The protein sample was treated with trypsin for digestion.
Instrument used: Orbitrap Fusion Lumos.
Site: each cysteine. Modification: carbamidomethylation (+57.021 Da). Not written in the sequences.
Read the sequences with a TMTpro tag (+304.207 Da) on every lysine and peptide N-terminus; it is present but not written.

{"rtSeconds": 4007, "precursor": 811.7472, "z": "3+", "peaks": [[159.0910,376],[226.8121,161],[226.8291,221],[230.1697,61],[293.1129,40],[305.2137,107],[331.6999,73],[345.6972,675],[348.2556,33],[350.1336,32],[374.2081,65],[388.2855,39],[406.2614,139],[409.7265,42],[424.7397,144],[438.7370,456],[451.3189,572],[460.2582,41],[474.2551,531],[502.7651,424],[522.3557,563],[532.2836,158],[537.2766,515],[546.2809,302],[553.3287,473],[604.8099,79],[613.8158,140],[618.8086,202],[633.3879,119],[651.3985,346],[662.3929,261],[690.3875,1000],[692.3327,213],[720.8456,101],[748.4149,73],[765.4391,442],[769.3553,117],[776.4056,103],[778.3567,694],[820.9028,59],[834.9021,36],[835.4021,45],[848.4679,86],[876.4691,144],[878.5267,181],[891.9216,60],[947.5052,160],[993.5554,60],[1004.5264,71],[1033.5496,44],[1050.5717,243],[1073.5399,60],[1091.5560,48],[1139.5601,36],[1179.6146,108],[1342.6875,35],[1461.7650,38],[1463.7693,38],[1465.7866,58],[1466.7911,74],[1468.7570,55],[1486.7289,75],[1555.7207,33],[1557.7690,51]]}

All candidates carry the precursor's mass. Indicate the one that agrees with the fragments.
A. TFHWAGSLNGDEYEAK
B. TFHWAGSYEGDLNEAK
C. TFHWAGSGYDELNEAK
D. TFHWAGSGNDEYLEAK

Choice B (TFHWAGSYEGDLNEAK).

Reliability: secure
Matched peaks:
- 690.3875: b3
- 778.3567: b11(2+)
- 345.6972: b3(2+)
- 451.3189: y1
- 522.3557: y2
- 474.2551: b5(2+)
- 537.2766: b7-18(2+)
- 553.3287: b2
- 438.7370: b4(2+)
- 765.4391: y4
- 502.7651: b6(2+)
- 159.0910: Imm-W
- 651.3985: y3
- 546.2809: b7(2+)
- 662.3929: a3
- 1050.5717: y7
- 692.3327: b9(2+)
- 618.8086: b8-18(2+)
- 878.5267: y5
- 947.5052: b5
- 876.4691: b4
- 406.2614: b1
- 633.3879: y3-18
- 769.3553: b11-18(2+)
- 1179.6146: y8
- 305.2137: tag ion
- 720.8456: b10(2+)
- 848.4679: a4
- 1486.7289: y11
- 748.4149: y4-17
- 1004.5264: b6
- 1073.5399: b7-18
- 891.9216: b13(2+)
- 993.5554: y6
- 1557.7690: y12
- 1091.5560: b7
- 835.4021: b12(2+) iso1
- 1033.5496: y7-17
- 293.1129: int YE
- 834.9021: b12(2+)
- 1342.6875: y9
- 1555.7207: b11
- 350.1336: int YEG